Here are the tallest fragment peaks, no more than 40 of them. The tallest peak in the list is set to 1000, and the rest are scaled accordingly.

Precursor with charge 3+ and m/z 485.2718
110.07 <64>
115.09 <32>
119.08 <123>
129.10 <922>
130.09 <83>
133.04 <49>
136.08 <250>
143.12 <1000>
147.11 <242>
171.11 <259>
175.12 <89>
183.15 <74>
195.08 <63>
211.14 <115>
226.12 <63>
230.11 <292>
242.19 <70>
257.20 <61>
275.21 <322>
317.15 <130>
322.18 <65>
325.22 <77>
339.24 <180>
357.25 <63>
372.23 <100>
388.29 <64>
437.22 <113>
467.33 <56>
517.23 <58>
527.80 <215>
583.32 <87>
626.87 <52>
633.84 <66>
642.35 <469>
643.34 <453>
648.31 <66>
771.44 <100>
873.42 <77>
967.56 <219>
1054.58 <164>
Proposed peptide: AVTQSPVKPSSPQK (99%)
Elemental formula: C63H108N18O21; Theoretical neutral mass: 1452.7936 Da; Share of listed intensity explained: 71%; Bonds covered: 7 of 13; Species: Nasonia vitripennis; Measured neutral mass: 1452.794 Da; Residues the ladder does not order: A1-V2, T3-Q4, P6-V7, P9-S11, P12-Q13
Peak identities:
110.07 <64> ?
115.09 <32> ?
119.08 <123> ?
129.10 <922> y1-H2O
130.09 <83> y1-NH3
133.04 <49> ?
136.08 <250> ?
143.12 <1000> a2
147.11 <242> y1
171.11 <259> b2
175.12 <89> ?
183.15 <74> ?
195.08 <63> ?
211.14 <115> ?
226.12 <63> int PQ
230.11 <292> int TQ
242.19 <70> ?
257.20 <61> ?
275.21 <322> ?
317.15 <130> int TQS
322.18 <65> y6++
325.22 <77> int PVK
339.24 <180> ?
357.25 <63> ?
372.23 <100> y3
388.29 <64> ?
437.22 <113> ?
467.33 <56> ?
517.23 <58> ?
527.80 <215> y10++
583.32 <87> y11-NH3++
626.87 <52> ?
633.84 <66> y12-NH3++
642.35 <469> y12++
643.34 <453> y6
648.31 <66> ?
771.44 <100> y7
873.42 <77> ?
967.56 <219> y9
1054.58 <164> y10

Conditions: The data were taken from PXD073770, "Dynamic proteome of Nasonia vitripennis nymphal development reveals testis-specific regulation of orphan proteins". Sample organism: Nasonia vitripennis. Digestion protease: trypsin. The measurements were made on Q Exactive HF.